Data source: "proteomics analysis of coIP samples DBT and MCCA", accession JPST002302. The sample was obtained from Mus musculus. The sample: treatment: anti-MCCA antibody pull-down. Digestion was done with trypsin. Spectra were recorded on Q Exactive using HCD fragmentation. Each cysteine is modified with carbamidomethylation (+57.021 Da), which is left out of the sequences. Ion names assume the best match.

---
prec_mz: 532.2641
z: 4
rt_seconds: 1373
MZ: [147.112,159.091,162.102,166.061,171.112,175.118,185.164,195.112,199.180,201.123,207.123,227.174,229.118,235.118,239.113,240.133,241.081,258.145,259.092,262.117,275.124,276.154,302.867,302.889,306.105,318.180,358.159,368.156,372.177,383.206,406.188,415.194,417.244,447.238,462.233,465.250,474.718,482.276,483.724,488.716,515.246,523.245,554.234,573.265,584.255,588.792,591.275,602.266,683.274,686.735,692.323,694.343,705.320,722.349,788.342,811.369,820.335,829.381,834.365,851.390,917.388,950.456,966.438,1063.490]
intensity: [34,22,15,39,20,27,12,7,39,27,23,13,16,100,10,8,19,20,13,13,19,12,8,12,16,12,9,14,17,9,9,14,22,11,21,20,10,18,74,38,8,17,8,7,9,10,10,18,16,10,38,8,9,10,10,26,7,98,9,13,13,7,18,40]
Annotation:
- 147.11: y1 +K
- 276.15: y2 +E
- 462.23: y3 +W
- 591.28: y4 +E
- 692.32: y5 +T
- 829.38: y6 +H
- 415.19: y6^2+
- 966.44: y7 +H
- 483.72: y7^2+
- 1063.49: y8 +P
- 588.79: y9^2+ +I
- 171.11: b1 +(+42.01)-K
- 318.18: b2 +F
- 465.25: b3 +F
- 722.35: b5 +QE
- 851.39: b6 +E
- 950.46: b7 +V
- 258.15: y2-H2O
- 573.27: y4-H2O
- 811.37: y6-H2O
- 406.19: y6-H2O^2+
- 474.72: y7-H2O^2+
- 523.25: y8-H2O^2+
- 447.24: b3-H2O
- 705.32: b5-NH3
- 834.37: b6-NH3
- 201.12: int EV-CO
- 207.12: int PH-CO
- 229.12: int EV
- 235.12: int PH
- 239.11: int HT
- 241.08: int EE-H2O
- 259.09: int EE
- 275.12: int HH
- 358.16: int EEV
- 368.16: int HTE
- 372.18: int PHH
- 554.23: int HTEW
- 602.27: int PHHTE
- 788.34: int PHHTEW
- 159.09: immonium W
Best match: (+42.01)-KFFQEEVIPHHTEWEK, 0.90
Precursor mass error: +0.2 ppm | Backbone bonds with an ion: 14 of 15 | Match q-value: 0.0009 | Taxon: Mus musculus | Observed mass: 2125.027 Da